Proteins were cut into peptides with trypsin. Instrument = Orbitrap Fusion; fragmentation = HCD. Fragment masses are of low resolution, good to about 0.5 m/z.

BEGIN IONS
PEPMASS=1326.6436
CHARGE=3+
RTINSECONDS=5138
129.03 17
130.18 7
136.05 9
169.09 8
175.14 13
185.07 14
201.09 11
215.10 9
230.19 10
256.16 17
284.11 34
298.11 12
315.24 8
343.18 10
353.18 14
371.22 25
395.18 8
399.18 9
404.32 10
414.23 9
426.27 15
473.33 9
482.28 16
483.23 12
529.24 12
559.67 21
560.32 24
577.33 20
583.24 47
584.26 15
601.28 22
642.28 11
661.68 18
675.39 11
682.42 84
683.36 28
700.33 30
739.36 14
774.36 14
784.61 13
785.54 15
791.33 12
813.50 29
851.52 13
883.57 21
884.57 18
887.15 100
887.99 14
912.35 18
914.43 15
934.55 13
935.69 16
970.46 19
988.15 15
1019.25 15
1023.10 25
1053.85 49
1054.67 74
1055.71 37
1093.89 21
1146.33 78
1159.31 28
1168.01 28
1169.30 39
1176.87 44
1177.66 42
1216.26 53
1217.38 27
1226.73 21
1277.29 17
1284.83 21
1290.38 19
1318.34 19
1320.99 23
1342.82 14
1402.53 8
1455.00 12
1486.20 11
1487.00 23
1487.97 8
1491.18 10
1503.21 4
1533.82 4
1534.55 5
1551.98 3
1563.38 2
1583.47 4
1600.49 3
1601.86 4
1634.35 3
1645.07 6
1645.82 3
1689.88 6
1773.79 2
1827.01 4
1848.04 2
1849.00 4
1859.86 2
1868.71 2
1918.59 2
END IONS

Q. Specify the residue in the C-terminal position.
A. Arginine (R).

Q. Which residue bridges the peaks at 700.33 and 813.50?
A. The gap amounts to 113.17; the matching residue is leucine or isoleucine (L/I) at residue mass 113.08.

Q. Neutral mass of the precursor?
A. First m/z − 1.00728, then × 3: 3976.909 Da.

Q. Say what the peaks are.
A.
y(16)^2+: 887.15
b(7)-18 or y(19)^3+: 682.42
y(23)^2+ or b(24)^2+: 1216.26
b(6)-18: 583.24
b(3): 284.11
b(7): 700.33
b(8): 813.50
y(29)^3+: 1023.10
b(4): 371.22
precursor-18^3+: 1320.99
b(6): 601.28
y(24)^2+: 1284.83
y(4): 577.33
y(27)^3+: 970.46
a(3) or y(2)-18: 256.16
b(5)-18: 482.28
y(18)^2+ or y(28)-18^3+: 988.15
b(6)-18 iso1: 584.26
b(4)-18: 353.18
b(15)^2+ or y(14)^2+: 774.36
b(2): 185.07
y(1): 175.14
y(7): 934.55
y(27)^2+: 1455.00
y(5)-17: 675.39
a(4): 343.18
y(29)^2+: 1533.82
y(30)^2+: 1583.47
y(35)^2+: 1848.04

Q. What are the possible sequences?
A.
1. [Acetyl]-AAVSETVLVSAPQDHDAQAASDPQATAADSPLEDFRVR, near certain